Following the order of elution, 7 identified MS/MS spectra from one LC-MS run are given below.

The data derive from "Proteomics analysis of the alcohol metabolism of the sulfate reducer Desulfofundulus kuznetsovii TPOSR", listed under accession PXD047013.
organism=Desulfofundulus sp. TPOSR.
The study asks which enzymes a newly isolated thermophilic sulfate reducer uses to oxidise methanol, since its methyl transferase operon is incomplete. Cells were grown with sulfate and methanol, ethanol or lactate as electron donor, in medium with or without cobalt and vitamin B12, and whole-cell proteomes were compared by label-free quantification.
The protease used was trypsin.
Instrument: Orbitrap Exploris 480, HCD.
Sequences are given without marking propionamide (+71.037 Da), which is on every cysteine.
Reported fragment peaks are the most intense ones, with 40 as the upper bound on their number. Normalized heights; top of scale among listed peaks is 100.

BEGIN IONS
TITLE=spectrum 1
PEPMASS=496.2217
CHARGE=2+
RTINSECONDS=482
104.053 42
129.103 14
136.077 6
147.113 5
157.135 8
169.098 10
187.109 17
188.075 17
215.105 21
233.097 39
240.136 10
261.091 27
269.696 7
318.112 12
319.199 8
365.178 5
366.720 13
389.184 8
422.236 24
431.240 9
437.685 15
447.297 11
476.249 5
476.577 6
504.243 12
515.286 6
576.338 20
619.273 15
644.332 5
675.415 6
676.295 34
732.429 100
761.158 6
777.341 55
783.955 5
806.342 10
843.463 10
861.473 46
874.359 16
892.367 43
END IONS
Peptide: VDTGDEAER
ID confidence: 99%
Other contenders: -
Chemical formula: C38H62N12O19
Peak labels:
a2	187.11
b2	215.11
y8-18(2+)	437.69
y4	504.24
y5	619.27
y6	676.30
y7	777.34
y8-18	874.36
y8	892.37

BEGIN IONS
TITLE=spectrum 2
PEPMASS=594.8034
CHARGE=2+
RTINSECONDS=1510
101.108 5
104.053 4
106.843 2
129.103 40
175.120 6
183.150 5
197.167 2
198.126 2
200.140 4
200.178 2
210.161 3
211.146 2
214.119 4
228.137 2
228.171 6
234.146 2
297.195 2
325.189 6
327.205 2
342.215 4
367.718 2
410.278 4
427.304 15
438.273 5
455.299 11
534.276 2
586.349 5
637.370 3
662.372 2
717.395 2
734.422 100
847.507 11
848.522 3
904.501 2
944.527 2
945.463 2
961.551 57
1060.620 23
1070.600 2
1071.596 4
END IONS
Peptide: M[Oxidation]HLEDVTISK
ID confidence: 90%
Other contenders: -
Chemical formula: C50H85N13O18S
Peak labels:
immonium K	101.11
immonium M	104.05
y1-18	129.10
y2	234.15
y6	662.37
y8	904.50
Probably co-isolated: KVNIPSYLVR, charge 2, m/z 594.86; its peaks: y1 175.12, b2 228.17, b3 342.22, b4 455.30, y5 637.37, y6 734.42, y7 847.51, y8 961.55, y9 1060.62

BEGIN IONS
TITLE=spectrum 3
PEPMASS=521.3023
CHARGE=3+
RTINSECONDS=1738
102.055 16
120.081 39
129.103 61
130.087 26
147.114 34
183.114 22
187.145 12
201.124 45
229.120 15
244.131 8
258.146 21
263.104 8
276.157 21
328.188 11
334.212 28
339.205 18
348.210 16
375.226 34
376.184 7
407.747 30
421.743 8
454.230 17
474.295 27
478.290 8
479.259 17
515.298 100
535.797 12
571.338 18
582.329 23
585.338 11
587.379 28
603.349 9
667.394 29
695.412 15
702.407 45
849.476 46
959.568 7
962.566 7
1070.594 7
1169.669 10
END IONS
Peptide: EVKDKIFDLVVEK
ID confidence: 99%
Other contenders: -
Chemical formula: C72H120N16O22
Peak labels:
a1	102.06
immonium F	120.08
y1-18	129.10
y1-17	130.09
y1	147.11
a2	201.12
b2	229.12
internal KD	244.13
y2-18	258.15
internal FD	263.10
y2	276.16
internal DLV	328.19
b3-18	339.21
b6-18(2+)	348.21
y3	375.23
b7-18(2+)	421.74
b4-18	454.23
y4	474.30
y12(3+)	478.29
b8-18(2+)	479.26
p-18(3+)	515.30
b9-18(2+)	535.80
b5-18	582.33
b10-18(2+)	585.34
y5	587.38
y10(2+)	603.35
y11(2+)	667.39
b6-18	695.41
y6	702.41
y7	849.48
y8	962.57
b9-18	1070.59
b10-18	1169.67

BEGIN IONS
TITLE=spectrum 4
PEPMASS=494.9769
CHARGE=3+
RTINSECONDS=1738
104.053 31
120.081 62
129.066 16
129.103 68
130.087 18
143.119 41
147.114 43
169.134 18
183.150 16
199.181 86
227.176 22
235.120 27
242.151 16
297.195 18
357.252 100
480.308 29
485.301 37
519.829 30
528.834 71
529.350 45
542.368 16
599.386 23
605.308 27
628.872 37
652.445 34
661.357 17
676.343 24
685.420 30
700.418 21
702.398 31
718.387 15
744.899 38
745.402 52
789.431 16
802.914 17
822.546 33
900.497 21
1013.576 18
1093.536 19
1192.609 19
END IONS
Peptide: ILAEPHGLPVVPLK
ID confidence: 99%
Other contenders: -
Chemical formula: C71H119N17O17
Peak labels:
y1-18	129.10
y1-17	130.09
y1	147.11
a2	199.18
b2	227.18
internal PH	235.12
y3	357.25
y9(2+)	480.31
y10(2+)	528.83
y12(2+)	628.87
y6	652.45
b6	661.36
y13(2+)	685.42
b7	718.39
y8	822.55

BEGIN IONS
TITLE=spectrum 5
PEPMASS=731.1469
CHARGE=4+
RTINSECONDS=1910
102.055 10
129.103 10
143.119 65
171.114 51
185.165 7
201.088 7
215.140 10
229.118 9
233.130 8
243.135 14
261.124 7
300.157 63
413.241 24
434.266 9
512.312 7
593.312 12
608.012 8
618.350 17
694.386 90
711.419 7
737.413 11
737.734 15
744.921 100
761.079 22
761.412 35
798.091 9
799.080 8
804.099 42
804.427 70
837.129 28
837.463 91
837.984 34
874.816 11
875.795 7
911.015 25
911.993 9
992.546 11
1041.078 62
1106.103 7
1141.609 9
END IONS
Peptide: GIELVEAEPYFGKPGVPGVDRPPTQLR
ID confidence: 99%
Other contenders: -
Chemical formula: C133H209N35O39
Peak labels:
immonium E	102.06
a2	143.12
b2	171.11
internal EA	201.09
internal IE-28	215.14
internal VE	229.12
internal PY-28	233.13
internal IE	243.14
internal PY	261.12
b3	300.16
b4	413.24
y7(2+)	434.27
b5	512.31
internal PYFGK	593.31
y11(2+)	618.35
y19(3+)	694.39
y6	711.42
b21(3+)	737.73
y14(2+)	744.92
y21(3+)	761.08
y21(3+) iso1	761.41
y22(3+)	804.10
y22(3+) iso1	804.43
y24(3+)	874.82
y17(2+)	911.02
y18(2+)	992.55
y19(2+)	1041.08

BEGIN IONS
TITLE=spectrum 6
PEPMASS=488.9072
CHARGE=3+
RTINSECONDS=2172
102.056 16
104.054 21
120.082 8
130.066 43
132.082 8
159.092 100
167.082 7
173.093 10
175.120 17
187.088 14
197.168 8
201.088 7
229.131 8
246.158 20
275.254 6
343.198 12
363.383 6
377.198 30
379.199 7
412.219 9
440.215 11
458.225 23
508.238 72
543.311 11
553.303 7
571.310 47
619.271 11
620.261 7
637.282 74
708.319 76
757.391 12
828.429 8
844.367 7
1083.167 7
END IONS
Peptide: KDVDIWAEMMAR
ID confidence: 99%
Other contenders: -
Chemical formula: C63H101N17O19S2
Peak labels:
immonium E	102.06
immonium M	104.05
immonium W	159.09
internal AE-28	173.09
y1	175.12
internal AE	201.09
y2-17	229.13
y2	246.16
b3	343.20
y3	377.20
b6(2+)	379.20
b4-18	440.22
b4	458.23
y4	508.24
b5-18	553.30
b5	571.31
y5-18	619.27
y5-17	620.26
y5	637.28
y6	708.32
b6	757.39
b7	828.43

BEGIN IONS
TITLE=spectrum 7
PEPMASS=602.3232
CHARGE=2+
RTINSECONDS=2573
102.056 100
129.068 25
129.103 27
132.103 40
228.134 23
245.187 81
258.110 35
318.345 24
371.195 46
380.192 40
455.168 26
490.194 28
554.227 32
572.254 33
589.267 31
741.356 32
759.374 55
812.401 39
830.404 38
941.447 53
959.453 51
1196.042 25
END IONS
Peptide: QMETVLGAEII
ID confidence: 99%
Other contenders: -
Chemical formula: C52H90N12O18S
Peak labels:
immonium E	102.06
internal GA	129.07
y1	132.10
y2	245.19
internal GAE	258.11
internal LGAE	371.20
b4	490.19
b5	589.27
b7-18	741.36
b7	759.37
b8-18	812.40
b8	830.40
b9-18	941.45
b9	959.45